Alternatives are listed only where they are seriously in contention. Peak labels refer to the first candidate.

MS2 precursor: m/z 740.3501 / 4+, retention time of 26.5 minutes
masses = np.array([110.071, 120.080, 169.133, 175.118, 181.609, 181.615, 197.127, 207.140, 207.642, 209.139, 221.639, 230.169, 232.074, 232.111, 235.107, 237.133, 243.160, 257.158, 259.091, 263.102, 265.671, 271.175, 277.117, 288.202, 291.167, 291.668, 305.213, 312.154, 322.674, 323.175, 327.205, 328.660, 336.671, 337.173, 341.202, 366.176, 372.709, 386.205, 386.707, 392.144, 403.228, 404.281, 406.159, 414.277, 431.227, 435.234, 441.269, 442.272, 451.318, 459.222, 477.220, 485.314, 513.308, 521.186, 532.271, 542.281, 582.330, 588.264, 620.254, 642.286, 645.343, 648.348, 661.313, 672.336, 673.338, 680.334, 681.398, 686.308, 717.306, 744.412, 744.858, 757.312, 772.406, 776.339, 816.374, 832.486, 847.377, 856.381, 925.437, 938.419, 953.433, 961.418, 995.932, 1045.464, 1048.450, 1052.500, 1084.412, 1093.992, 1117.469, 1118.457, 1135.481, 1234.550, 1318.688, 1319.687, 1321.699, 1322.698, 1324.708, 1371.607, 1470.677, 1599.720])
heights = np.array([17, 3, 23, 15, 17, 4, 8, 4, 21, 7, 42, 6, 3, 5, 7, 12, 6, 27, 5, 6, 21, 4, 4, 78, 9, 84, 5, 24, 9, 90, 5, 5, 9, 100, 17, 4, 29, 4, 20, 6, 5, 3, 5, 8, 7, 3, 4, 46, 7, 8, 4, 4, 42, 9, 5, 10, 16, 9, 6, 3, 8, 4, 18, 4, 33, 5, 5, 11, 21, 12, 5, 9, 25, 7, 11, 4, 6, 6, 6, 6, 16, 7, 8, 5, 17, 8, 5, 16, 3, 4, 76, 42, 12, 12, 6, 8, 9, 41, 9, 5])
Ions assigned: 175.118 is y1 +R; 288.202 is y2 +I; 403.228 is y3 +D; 532.271 is y4 +E; 661.313 is y5 +E; 776.339 is y6 +D; 847.377 is y7 +A; 961.418 is y8 +N; 1048.450 is y9 +S; 1135.481 is y10 +S; 1234.550 is y11 +V; 1371.607 is y12 +H; 686.308 is y12^2; 1470.677 is y13 +V; 1599.720 is y14 +E; 938.419 is y16^2 +FE; 995.932 is y17^2 +D; 1045.464 is y18^2 +V; 1093.992 is y19^2 +P; 442.272 is b1 +[+304.2071]-H; 221.639 is b1^2; 513.308 is b2 +A; 257.158 is b2^2; 673.338 is b3 +C[+57.0215]; 337.173 is b3^2; 772.406 is b4 +V; 386.707 is b4^2; 435.234 is b5^2 +P; 542.281 is b7^2 +VD; 680.334 is b9^2 +FE; 744.858 is b10^2 +E; 271.175 is y2-NH3; 386.205 is y3-NH3; 1117.469 is y10-H2O; 1118.457 is y10-NH3; 414.277 is a1; 485.314 is a2; 645.343 is a3; 744.412 is a4; 169.133 is int. VP-CO; 197.127 is int. VP; 209.139 is int. VH-CO; 232.074 is int. AC[+57.0215]; 235.107 is int. DF-CO; 237.133 is int. VH; 259.091 is int. EE; 263.102 is int. DF; 277.117 is int. FE; 312.154 is int. PVD; 366.176 is int. EVH; 392.144 is int. DFE; 406.159 is int. FEE; 459.222 is int. PVDF; 521.186 is int. DFEE; 588.264 is int. PVDFE; 717.306 is int. PVDFEE; 110.071 is immonium H; 120.080 is immonium F; 305.213 is cleaved tag
Proposed sequence: [+304.2071]-HAC[+57.0215]VPVDFEEVHVSSNADEEDIR (confidence 99%)
Modified residues: a TMTpro tag on the N-terminus and carbamidomethylation on C3 | Elemental formula: C119[13C]7H193N33[15N]2O45S | Source protein: Isocitrate dehydrogenase [NAD] subunit gamma, mitochondrial (IDH3G, P51553) | Residues: 79-101 | Protein's organism: Homo sapiens | Stretches of unproven order: F8-E9

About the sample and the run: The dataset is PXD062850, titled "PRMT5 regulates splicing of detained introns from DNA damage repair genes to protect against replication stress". The sample comes from Homo sapiens. Sample conditions: material: Merkel cell carcinoma cells. The enzyme used for digestion was trypsin. Recorded with HCD fragmentation (instrument: Orbitrap Eclipse).